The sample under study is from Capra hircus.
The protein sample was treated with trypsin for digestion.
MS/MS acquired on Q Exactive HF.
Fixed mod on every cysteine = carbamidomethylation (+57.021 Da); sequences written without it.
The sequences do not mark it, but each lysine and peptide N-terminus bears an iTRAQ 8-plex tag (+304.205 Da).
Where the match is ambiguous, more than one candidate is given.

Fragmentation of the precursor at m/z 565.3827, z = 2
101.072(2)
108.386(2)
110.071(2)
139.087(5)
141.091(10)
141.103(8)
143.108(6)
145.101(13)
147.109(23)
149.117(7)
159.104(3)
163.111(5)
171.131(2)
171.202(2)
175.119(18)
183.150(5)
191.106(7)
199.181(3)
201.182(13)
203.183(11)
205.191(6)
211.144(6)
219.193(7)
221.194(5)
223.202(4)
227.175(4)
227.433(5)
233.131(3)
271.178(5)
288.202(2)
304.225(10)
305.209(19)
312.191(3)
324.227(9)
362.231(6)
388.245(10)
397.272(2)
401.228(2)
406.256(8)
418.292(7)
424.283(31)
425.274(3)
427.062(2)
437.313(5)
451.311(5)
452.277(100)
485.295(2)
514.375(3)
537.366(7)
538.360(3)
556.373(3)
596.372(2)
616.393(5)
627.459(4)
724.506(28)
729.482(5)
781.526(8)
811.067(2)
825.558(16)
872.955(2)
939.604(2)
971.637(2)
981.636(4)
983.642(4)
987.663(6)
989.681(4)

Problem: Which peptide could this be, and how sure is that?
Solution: TPILLLR 0.98

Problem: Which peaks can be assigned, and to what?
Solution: [(724.506, "y6"), (175.119, "y1"), (406.256, "b1"), (616.393, "b3"), (271.178, "y2-NH3"), (729.482, "b4"), (627.459, "y5"), (514.375, "y4"), (556.373, "precursor-H2O++"), (485.295, "b2-H2O"), (288.202, "y2")]

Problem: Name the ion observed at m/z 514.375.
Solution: Assignment for m/z 514.375: y4, i.e. the last 4 residues (LLLR), charge 1+.

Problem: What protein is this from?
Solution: Lysyl oxidase homolog (LOX, A0A452EY86), residues 88 to 94.